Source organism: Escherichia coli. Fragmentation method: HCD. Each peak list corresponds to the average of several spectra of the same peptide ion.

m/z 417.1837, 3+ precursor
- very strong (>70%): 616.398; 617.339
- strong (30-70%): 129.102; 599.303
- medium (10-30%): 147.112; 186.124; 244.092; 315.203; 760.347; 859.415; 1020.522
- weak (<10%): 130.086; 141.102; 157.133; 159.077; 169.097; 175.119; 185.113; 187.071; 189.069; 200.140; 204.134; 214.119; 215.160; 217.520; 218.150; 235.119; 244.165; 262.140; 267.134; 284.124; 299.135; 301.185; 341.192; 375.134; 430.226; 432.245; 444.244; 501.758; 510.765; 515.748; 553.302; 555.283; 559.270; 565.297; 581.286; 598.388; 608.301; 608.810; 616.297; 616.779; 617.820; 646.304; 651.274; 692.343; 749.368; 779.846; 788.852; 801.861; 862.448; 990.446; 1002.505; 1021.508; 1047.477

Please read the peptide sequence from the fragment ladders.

The uncharged mass of the precursor at m/z 417.1837 (3+) is 1248.529 Da.

y series, read from the C-terminus, beginning at water plus a proton (19.018):
y1 147.112: +128.094 = K
y2 218.150: +71.038 = A
y3 315.203: +97.053 = P
y4 444.244: +129.041 = E
y5 559.270: +115.026 = D
y6 646.304: +87.034 = S
y7 760.347: +114.043 = N
y8 859.415: +99.068 = V
From the final y ion to the whole peptide (MH+): 390.12 = a gap that this step does not resolve

b-ion ladder, read starting at the N-terminus, from a single proton (1.007):
b(n) 187.071: +186.064 = a gap (could be W, or A + D, or E + G, in either order)
b(n) 244.092: +57.021 = G

From b 244.092, y 859.415 and the neutral mass: 147.04 = M(+15.99)

So far the sequence reads [gap 186.064]GM(ox)VNSDEPAK, with masses in place of the unread parts.

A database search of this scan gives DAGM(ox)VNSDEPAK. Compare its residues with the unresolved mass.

Gap 186.064 -> DA (186.064)
Total: 1248.529 Da calculated, 1248.529 Da from the precursor.

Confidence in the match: confident
Annotation:
147.11,y1
218.15,y2
315.20,y3
444.24,y4
559.27,y5
646.30,y6
760.35,y7
859.42,y8
187.07,b2
244.09,b3
129.10,y1-18
130.09,y1-17
200.14,y2-18
159.08,a2